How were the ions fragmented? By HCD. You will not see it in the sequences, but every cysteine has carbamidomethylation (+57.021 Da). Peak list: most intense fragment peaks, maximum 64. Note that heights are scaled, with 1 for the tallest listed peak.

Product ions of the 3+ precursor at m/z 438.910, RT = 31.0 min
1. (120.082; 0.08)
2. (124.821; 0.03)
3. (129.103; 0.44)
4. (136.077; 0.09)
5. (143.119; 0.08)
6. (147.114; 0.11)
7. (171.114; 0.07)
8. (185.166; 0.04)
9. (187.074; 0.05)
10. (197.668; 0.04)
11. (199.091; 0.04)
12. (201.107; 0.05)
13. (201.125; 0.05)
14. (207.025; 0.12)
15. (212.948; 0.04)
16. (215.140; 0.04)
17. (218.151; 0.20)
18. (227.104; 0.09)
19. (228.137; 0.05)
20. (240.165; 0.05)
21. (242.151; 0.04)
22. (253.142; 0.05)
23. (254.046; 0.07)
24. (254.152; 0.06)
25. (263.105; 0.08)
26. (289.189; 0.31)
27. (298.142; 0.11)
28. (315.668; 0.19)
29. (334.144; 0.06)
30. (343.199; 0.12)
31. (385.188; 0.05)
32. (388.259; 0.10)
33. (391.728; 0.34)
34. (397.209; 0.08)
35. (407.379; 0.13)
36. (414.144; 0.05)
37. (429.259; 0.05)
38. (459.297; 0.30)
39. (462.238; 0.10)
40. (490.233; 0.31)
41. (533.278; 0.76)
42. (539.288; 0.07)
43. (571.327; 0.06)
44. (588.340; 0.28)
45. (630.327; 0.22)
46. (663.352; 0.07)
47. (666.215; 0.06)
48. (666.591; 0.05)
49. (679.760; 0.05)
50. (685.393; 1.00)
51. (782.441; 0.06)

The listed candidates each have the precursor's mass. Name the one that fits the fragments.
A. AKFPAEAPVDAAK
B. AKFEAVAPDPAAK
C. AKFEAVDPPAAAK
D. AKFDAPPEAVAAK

D, that is, AKFDAPPEAVAAK.

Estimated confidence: 0.99
Peak annotations: 120.082: F immonium | 129.103: y1-H2O+ | 143.119: AV-CO internal | 147.114: y1+ | 171.114: AV internal | 187.074: DA internal | 201.125: y2-NH3+ | 218.151: y2+ | 227.104: PE internal | 242.151: AVA internal | 263.105: FD internal | 289.189: y3+ | 298.142: PEA internal | 315.668: b6++ | 334.144: FDA internal | 343.199: y7++ | 388.259: y4+ | 391.728: y8++ | 397.209: PEAV internal | 459.297: y5+ | 462.238: b4+ | 533.278: b5+ | 539.288: PEAVAA internal | 588.340: y6+ | 630.327: b6+ | 685.393: y7+ | 782.441: y8+